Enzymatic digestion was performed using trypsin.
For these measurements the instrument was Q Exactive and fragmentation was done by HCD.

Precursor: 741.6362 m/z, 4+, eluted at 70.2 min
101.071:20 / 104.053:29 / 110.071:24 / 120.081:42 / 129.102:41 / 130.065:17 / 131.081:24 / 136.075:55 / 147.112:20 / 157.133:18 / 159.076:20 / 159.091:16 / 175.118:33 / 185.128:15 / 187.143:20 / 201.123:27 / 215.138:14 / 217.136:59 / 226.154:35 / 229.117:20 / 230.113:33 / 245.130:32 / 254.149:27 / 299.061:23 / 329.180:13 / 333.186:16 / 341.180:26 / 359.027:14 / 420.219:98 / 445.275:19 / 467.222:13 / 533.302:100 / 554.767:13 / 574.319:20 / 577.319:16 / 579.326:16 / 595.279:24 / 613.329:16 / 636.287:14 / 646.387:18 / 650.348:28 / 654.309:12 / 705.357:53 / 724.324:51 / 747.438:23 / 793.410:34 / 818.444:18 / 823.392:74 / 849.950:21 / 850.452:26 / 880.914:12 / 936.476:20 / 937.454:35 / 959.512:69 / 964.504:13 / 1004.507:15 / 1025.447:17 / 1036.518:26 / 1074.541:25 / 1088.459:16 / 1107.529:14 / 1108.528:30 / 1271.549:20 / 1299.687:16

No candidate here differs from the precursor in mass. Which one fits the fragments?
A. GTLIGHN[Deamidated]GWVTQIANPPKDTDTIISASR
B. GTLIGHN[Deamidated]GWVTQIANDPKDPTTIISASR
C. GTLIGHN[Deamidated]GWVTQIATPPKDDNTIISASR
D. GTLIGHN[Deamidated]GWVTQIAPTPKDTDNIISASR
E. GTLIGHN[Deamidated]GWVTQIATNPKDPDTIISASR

Candidate E. Tally of matched b and y ions: 13 for A, 13 for B, 13 for C, 12 for D and 17 for E.

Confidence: good
Matched peaks:
101.071 immonium Q
110.071 immonium H
131.081 a2
159.076 b2
159.091 immonium W
175.118 y1
254.149 b3-18
329.180 int(VTQ)
333.186 y3
341.180 int(PKD)
420.219 y4
533.302 y5
579.326 b6
646.387 y6
650.348 y12^2
654.309 int(PKDPDT)
747.438 y7
793.410 y15^2
849.950 y16^2
850.452 y16^2 M+1
937.454 b9
959.512 y9
964.504 y18^2
1036.518 b10
1074.541 y10
1299.687 y12